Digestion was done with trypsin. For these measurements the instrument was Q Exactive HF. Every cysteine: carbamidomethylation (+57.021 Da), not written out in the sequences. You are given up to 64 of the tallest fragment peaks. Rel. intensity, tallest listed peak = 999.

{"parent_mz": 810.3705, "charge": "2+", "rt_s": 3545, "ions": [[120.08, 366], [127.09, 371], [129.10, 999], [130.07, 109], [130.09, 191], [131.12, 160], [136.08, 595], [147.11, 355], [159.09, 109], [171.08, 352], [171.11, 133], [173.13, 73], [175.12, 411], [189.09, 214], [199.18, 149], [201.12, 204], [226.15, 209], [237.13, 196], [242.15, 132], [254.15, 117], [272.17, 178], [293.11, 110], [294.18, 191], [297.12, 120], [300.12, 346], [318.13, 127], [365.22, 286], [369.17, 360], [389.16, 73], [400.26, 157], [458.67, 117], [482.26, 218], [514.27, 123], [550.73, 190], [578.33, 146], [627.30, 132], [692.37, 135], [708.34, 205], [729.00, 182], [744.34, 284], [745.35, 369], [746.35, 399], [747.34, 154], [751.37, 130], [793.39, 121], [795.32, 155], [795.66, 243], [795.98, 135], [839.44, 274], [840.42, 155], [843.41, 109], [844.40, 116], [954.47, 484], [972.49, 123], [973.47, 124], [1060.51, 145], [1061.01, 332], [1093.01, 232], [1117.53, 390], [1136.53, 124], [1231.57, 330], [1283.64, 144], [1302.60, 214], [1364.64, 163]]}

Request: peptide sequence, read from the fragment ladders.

The precursor at m/z 810.3705, charge 2+, has a neutral mass of 1618.726 Da.

y series, C-terminal end first, starting from the mass of water plus a proton (19.018):
y1 147.11: +128.09 = K
y2 294.18: +147.07 = F
y3 365.22: +71.04 = A
y5 578.33: +213.11 = tentatively G + R, or N + V, order unknown
y6 692.37: +114.04 = N
y7 839.44: +147.07 = F
y8 954.47: +115.03 = D
y9 1117.53: +163.06 = Y
y10 1231.57: +114.04 = N
y11 1302.60: +71.03 = A
The last y ion falls 317.13 short of MH+, which corresponds to tentatively M + W, order unknown

The b ladder begins at 1.007 (a proton) and is read from the N-terminus:
b2 189.09: +188.08 = tentatively S + T, order unknown
b3 318.13: +129.04 = E
b4 389.16: +71.03 = A

From these steps alone: [gap 188.08]EANYDFN[gap 213.11]AFK.

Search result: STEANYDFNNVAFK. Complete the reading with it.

188.08 Da is ST, whose residues add up to 188.080.
213.11 Da is NV, whose residues add up to 213.111.
The whole peptide comes to 1618.726 Da, against 1618.726 measured.

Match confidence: 0.99
Fragment matches: y1-H2O = 129.10, immonium Y = 136.08, y8 = 954.47, y9 = 1117.53, immonium F = 120.08, y1 = 147.11, b2-H2O = 171.08, b3-H2O = 300.12, y10 = 1231.57, y3 = 365.22, y7 = 839.44, y11 = 1302.60, b2 = 189.09, y2 = 294.18, y1-NH3 = 130.09, y5 = 578.33, y6 = 692.37, b3 = 318.13, b4 = 389.16